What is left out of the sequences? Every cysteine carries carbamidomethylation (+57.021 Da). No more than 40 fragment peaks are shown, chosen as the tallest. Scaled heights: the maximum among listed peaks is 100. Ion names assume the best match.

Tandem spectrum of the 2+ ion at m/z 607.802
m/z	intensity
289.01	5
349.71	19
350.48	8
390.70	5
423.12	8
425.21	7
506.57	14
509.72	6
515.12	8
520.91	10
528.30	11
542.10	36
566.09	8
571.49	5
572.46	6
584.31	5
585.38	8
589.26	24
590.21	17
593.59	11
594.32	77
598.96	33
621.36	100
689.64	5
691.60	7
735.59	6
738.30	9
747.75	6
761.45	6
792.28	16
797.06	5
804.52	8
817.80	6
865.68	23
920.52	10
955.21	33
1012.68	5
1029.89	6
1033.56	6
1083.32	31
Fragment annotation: 423.12: y4 | 621.36: y6 +PT | 865.68: y8 +PF | 594.32: b4 | 792.28: b6 +PT | 955.21: b7 +Y | 1012.68: b8 +G | 1083.32: b9 +A | 1033.56: y9-H2O | 566.09: a4 | 598.96: parent-H2O++
Ranked matches:
1. YWPFPTYGAL | 99%
Modifications: none
Theoretical neutral mass: 1213.5808 Da
Explained intensity: 55%
Backbone bonds with an ion: 6 of 9
Protein: Glutamine synthetase (glnA_1, A0A136WDX0)
Organism: Anaerotignum neopropionicum
Neutral mass: 1213.589 Da

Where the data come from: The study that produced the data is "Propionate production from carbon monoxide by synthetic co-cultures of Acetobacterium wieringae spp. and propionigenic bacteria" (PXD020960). The study covers Acetobacterium wieringae and Anaerotignum neopropionicum DSM 3847. Sample details: strain: Acetobacterium wieringae strain JM + Anaerotignum neopropionicum DSM 3847; material: cell pellet; treatment: carbon monoxide with 20 mM acetate; medium: basal medium with 1 mM formate, 0.1 g/L yeast extract, 20 mM acetate, CO/N2/CO2 (50:30:20) headspace; time: day 15; extract: SDS lysate, in-gel trypsin digest; fraction: gel slice 1. Protease: trypsin. Spectra were recorded on LTQ Orbitrap using CID fragmentation. Fragment m/z values are accurate only to about 0.5.